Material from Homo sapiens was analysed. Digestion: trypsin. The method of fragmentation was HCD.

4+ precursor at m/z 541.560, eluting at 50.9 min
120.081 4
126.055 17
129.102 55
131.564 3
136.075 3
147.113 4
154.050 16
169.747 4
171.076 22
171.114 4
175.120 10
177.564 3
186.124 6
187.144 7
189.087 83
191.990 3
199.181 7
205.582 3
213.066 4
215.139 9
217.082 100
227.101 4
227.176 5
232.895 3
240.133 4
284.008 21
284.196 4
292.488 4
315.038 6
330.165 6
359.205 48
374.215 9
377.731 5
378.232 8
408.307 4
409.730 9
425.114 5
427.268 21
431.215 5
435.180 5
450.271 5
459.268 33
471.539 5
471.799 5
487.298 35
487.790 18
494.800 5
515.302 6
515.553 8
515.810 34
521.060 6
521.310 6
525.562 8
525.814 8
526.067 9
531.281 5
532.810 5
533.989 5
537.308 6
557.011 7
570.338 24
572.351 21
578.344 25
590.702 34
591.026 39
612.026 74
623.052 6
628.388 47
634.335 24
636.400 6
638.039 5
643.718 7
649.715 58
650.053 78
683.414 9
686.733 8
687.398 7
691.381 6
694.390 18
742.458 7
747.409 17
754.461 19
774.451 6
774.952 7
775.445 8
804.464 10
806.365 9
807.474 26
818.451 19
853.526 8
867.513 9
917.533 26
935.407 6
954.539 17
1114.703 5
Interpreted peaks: y1 (175.12), y3 (359.21), y4 (487.30), y5 (634.34), y6 (747.41), y6^2 (374.22), y7 (818.45), y7^2 (409.73), y8 (917.53), y8^2 (459.27), y9^2 (515.81), y10^2 (572.35), y11^2 (636.40), y13^2 (774.45), y15^3 (578.34), y16^3 (612.03), y17^3 (649.72), b2 (217.08), b3 (330.17), b4 (431.22), y5-CH4SO (570.34), y7-CH4SO (754.46), y7-CH4SO^2 (377.73), y8-CH4SO (853.53), y8-CH4SO^2 (427.27), y13-CH4SO^2 (742.46), a2 (189.09), p-CH4SO^4 (525.56), p-NH3^4 (537.31), internal VA (171.11), internal GK (186.12), internal LT-CO (187.14), internal LI-CO (199.18), internal LT (215.14), internal LI (227.18), internal IVA (284.20), immonium F (120.08), p-CH4SO^4 13C (525.81), p-CH4SO^4 13C2 (526.07), y17^3 13C (650.05), y13^2 13C (774.95)
Sequences that fit:
#1 SELTGKFEKLIVALM[Oxidation]KPSR, 0.99
Bond coverage: 14 of 18
Taxon: Homo sapiens
Neutral mass: 2162.211 Da
Order taken from the database: S1-E2, G5-K6, F7-E8, P17-S18